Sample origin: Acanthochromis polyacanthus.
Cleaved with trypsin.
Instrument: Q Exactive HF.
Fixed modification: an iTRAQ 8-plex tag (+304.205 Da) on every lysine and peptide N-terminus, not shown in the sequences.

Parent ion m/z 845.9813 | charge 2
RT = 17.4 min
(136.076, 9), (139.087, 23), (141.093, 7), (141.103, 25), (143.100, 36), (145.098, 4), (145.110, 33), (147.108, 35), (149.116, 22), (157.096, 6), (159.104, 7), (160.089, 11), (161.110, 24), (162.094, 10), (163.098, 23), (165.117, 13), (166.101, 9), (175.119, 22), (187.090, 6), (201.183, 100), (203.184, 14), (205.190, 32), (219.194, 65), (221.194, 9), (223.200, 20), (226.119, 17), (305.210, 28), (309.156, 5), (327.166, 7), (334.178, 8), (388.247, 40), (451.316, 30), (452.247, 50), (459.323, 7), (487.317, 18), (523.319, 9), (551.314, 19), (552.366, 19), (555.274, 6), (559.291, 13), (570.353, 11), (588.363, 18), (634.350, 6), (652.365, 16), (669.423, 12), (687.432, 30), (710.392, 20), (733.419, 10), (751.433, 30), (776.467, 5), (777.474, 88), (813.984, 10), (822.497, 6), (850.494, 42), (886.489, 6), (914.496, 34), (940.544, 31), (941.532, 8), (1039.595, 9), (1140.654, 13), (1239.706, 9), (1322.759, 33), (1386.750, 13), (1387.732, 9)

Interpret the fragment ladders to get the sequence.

Since the precursor at m/z 845.9813 has charge 2+, its neutral mass is 1689.948 Da.

The y-ion series, read from the C-terminus, with a start of 19.018 (water plus a proton):
y1 451.316: +432.298 = K(+304.21)
y2 552.366: +101.050 = T
y4 777.474: +225.108 = possibly P + Q
y5 940.544: +163.070 = Y
y6 1039.595: +99.051 = V
y7 1140.654: +101.059 = T
y8 1239.706: +99.052 = V
Between the last y ion and the whole peptide (MH+): 451.25 = M(+15.99) with the terminal +304.21

With a proton (1.007) as the starting point, the b ladder from the N-terminus reads:
b1 452.247: +451.240 = M(+15.99) with the terminal +304.21
b2 551.314: +99.067 = V
b3 652.365: +101.051 = T
b4 751.433: +99.068 = V
b5 914.496: +163.063 = Y

Together the steps give M(+15.99)VTVY<gap 225.108>TK, with each open stretch written as its mass.

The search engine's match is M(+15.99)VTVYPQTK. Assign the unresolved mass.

- PQ: calculated 225.111, observed 225.108
The whole peptide comes to 1689.959 Da, against 1689.948 measured.

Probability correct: 99%
Labelled peaks: 136.076 (imm(Y)) | 305.210 (whole tag) | 309.156 (int. PQT-H2O) | 327.166 (int. PQT) | 451.316 (y1) | 452.247 (b1) | 487.317 (b2-CH4SO) | 523.319 (a2) | 551.314 (b2) | 552.366 (y2) | 588.363 (b3-CH4SO) | 634.350 (b3-H2O) | 652.365 (b3) | 687.432 (b4-CH4SO) | 733.419 (b4-H2O) | 751.433 (b4) | 777.474 (y4) | 813.984 (parent-CH4SO++) | 850.494 (b5-CH4SO) | 914.496 (b5) | 940.544 (y5) | 1039.595 (y6) | 1140.654 (y7) | 1239.706 (y8)